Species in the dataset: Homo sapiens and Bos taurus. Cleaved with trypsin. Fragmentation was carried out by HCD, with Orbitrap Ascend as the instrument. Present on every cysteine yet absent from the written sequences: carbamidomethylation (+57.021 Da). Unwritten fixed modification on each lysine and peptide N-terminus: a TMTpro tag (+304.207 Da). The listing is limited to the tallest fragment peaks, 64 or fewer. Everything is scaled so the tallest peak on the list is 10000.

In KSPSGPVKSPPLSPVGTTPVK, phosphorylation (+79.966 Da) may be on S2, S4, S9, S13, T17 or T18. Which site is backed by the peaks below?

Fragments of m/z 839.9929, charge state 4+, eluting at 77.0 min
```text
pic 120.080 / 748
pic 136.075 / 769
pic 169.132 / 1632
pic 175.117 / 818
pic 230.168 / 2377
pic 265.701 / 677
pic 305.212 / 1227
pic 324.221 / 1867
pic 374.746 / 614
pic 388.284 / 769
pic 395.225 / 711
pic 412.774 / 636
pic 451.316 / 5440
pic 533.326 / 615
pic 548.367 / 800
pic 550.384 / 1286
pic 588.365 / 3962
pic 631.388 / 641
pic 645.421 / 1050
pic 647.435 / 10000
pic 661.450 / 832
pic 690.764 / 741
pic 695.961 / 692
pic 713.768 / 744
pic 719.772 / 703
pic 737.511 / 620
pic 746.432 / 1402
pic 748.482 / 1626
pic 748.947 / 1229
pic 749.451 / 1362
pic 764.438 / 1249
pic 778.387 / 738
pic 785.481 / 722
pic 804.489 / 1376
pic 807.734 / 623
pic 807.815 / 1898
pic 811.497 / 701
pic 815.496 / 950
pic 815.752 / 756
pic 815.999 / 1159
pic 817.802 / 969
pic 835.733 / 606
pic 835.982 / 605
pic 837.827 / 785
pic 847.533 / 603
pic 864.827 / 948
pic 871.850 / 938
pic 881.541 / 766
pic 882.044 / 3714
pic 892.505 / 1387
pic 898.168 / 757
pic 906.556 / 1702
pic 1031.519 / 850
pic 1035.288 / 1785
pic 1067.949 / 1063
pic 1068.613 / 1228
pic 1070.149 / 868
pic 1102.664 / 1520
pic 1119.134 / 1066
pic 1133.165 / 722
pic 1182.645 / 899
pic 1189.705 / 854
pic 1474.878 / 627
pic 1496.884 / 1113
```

Ion(s) y12(2+) at 748.947, y9 at 1189.705 and y12 at 1496.884: match for S9, no match for S13. b5(2+) at 533.326, b7(2+) at 631.388 and b8(2+) at 847.533 can be explained by S9 but not by S4. With the modification on S9 there is a fit to b2(2+) at 412.774, b5(2+) at 533.326 and b7(2+) at 631.388; with it on S2 there is not. The site is S9: KSPSGPVKS(+79.97)PPLSPVGTTPVK.

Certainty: 0.99
Peak labels:
mz,ion
451.32,y1
550.38,y2
647.44,y3
324.22,y3(2+)
748.48,y4
374.75,y4(2+)
906.56,y6
1102.66,y8
1189.71,y9
1496.88,y12
748.95,y12(2+)
737.51,b1
412.77,b2(2+)
533.33,b5(2+)
631.39,b7(2+)
847.53,b8(2+)
817.80,b15(3+)
882.04,b9-H3PO4(2+)
1119.13,b13-H2O(2+)
815.50,precursor-H3PO4(4+)
835.73,precursor-NH3(4+)
395.23,int. PPLS
305.21,tag ion
749.45,y12(2+) 13C
815.75,precursor-H3PO4(4+) 13C
816.00,precursor-H3PO4(4+) 13C2
835.98,precursor-NH3(4+) 13C